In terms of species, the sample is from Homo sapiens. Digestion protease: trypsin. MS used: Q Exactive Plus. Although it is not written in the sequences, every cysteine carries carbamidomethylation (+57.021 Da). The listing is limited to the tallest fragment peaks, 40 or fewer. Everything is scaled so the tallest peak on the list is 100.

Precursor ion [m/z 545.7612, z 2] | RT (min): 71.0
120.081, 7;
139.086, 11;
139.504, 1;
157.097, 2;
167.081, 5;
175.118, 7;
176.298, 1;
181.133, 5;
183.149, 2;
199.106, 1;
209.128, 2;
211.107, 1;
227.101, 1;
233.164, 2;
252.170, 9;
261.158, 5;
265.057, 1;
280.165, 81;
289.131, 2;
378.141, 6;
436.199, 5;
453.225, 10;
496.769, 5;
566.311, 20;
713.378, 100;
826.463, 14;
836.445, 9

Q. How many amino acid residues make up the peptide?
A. Number of residues: 8.

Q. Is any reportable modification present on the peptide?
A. Reportable modification: yes; phosphorylation on S1.

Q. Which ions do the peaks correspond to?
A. {"y1+ +R": 175.12, "y3+ +FM": 453.23, "y4+ +I": 566.31, "y5+ +F": 713.38, "y6+ +L": 826.46, "b2+ +S[Phospho]P": 265.06, "b3+ +L": 378.14, "y2-NH3+": 289.13, "y3-NH3+": 436.20, "b2-H3PO4+": 167.08, "b3-H3PO4+": 280.17, "p-H3PO4++": 496.77, "internal LF-CO": 233.16, "internal LF": 261.16, "immonium F": 120.08}

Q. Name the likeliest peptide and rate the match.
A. S[Phospho]PLFIFMR (99%)

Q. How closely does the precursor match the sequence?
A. The m/z calculates to 545.7614, so the error is -0.4 ppm.